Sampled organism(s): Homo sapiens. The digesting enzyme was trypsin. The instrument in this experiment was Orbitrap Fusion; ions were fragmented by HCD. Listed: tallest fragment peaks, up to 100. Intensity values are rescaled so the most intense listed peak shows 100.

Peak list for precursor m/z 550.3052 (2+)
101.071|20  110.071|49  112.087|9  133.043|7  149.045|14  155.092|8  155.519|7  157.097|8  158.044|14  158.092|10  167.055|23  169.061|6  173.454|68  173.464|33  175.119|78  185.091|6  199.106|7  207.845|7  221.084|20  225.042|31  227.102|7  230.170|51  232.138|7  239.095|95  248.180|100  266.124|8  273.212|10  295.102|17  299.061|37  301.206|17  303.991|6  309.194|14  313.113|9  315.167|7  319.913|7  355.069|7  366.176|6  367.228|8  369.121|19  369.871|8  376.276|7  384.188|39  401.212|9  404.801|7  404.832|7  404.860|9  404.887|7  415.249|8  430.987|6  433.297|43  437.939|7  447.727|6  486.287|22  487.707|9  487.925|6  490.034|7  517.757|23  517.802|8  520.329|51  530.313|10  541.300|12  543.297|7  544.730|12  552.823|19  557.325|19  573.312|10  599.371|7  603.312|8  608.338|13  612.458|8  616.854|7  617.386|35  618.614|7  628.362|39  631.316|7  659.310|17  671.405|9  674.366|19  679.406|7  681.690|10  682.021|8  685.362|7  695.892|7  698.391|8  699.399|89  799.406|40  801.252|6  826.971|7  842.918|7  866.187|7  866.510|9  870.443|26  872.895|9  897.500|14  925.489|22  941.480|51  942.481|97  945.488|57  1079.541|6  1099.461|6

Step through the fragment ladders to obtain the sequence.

Given a precursor m/z of 550.3052 and a charge of 2+, the neutral mass equals 1098.596 Da.

y series, C-terminal end first, starting from the mass of water plus a proton (19.018):
y1 175.119: +156.101 = R
y3 401.212: +226.093 = a gap that fits E + P (order open)
y? 685.362: +284.150 = a gap that fits Q + R (order open)
y? 799.406: +114.044 = possibly N, or G + G
Whole peptide (MH+) minus the last y ion: 300.20 = A with the terminal +229.16

b series, read from the N-terminus, beginning at a proton (1.007):
b1 301.206: +300.199 = A with the terminal +229.16
b? 415.249: +114.043 = possibly N, or G + G
b? 486.287: +71.038 = A
b? 557.325: +71.038 = A
b? 628.362: +71.037 = A
b? 699.399: +71.037 = A
b? 925.489: +226.090 = a gap that fits E + P (order open)
The gap from the last b ion to the whole peptide (MH+, less water) is 156.10, which corresponds to R

These singly charged ions give only part of the sequence: (tmt)-A[gap 114.043]AAAA[gap 226.090]R.

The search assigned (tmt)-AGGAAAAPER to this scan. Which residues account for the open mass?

114.043 Da is GG, whose residues add up to 114.043.
226.090 Da is PE, whose residues add up to 226.095.
Whole peptide: calculated 1098.598 Da, measured 1098.596.

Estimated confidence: very high
Annotated peaks:
112.087,immonium R-NH3
158.092,y1-NH3
175.119,y1
230.170,whole tag
273.212,a1
301.206,b1
384.188,y3-NH3
401.212,y3
415.249,b3
486.287,b4
541.300,p-H2O++
557.325,b5
628.362,b6
671.405,a7
685.362,y7
699.399,b7
799.406,y9
897.500,a9
925.489,b9